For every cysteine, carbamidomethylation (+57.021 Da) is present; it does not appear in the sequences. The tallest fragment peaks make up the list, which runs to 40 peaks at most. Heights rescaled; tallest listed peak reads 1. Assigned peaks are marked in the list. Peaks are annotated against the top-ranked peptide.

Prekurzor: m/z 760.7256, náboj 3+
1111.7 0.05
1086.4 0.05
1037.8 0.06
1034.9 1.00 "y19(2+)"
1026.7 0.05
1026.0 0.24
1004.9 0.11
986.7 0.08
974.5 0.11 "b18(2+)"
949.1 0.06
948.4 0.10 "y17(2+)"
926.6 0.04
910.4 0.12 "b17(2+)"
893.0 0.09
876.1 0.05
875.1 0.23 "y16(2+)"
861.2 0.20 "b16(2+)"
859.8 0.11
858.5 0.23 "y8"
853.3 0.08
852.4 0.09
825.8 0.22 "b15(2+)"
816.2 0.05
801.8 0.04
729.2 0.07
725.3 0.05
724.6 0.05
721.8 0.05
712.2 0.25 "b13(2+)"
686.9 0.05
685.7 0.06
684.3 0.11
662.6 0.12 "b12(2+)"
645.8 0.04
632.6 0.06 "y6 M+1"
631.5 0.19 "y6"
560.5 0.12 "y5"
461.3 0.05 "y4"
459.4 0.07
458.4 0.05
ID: VIATFTCSGEKEVNLAVQDAK 99%
Modified residues: only the fixed ones | Molecular formula: C98H162N26O34S | Monoisotopic mass: 2279.1467 Da | Bonds covered: 9 of 20 | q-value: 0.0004 | From protein: 4-trimethylaminobutyraldehyde dehydrogenase (ALDH9A1, Q2KJH9) | Residues: 39-59 | Protein's organism: Bos taurus

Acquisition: The material is from Bos taurus. Recorded for this sample: material: brain cortex; health: healthy; treatment: aged (16-24 years). Enzyme used for proteolysis: trypsin. Spectra from LTQ Orbitrap, fragmentation method CID. Fragment m/z values are accurate only to about 0.5.